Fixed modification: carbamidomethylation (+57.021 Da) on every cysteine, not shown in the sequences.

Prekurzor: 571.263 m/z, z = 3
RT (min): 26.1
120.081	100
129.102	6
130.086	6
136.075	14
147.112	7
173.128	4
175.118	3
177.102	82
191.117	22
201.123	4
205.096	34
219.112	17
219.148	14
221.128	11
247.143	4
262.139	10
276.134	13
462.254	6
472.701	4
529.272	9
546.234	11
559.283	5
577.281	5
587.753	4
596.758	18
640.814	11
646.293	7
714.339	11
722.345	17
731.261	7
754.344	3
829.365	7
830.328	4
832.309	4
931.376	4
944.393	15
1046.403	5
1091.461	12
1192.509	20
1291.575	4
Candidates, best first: no reliable match

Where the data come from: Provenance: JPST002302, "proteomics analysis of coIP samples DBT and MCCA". Taxonomy: Mus musculus. Experimental condition: genotype: wild type; treatment: IgG control pull-down. Enzyme used for proteolysis: trypsin. For these measurements the instrument was Q Exactive and fragmentation was done by HCD.